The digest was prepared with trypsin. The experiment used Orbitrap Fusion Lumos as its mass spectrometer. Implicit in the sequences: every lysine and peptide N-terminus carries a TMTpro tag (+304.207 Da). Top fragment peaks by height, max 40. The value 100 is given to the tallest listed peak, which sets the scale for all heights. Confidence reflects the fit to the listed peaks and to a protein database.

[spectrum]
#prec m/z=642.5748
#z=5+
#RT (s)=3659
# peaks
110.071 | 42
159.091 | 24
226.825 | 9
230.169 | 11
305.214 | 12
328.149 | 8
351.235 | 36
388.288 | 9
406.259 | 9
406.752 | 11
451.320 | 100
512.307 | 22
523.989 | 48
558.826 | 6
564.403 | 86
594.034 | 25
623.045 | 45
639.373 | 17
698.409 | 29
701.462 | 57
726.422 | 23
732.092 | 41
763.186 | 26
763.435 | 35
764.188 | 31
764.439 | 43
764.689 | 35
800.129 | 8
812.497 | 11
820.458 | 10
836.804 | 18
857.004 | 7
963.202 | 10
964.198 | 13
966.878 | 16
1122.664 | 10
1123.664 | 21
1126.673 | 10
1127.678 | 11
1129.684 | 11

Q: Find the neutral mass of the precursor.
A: 3207.838 Da, obtained as 5 × (m/z − 1.00728).

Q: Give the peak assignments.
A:
451.320 y1 +K
564.403 y2 +L
701.462 y3 +H
351.235 y3^2+
558.826 y6^2+ +TWQ
820.458 y11^2+
512.307 b4^2+
523.989 b6^3+ +NK
594.034 b8^3+ +PL
623.045 b9^3+ +S
698.409 b11^3+ +PE
732.092 b12^3+ +T
836.804 b14^3+ +WQ
812.497 y4-17
406.752 y4-17^2+
328.149 int. PET
110.071 immonium H
159.091 immonium W
305.214 tag ion

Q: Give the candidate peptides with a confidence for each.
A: GKNDNKPLSPETWQHLK - 0.99

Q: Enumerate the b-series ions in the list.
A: b4, b6, b8, b9, b11, b12 and b14.

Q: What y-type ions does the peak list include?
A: y1, y2, y3, y6 and y11.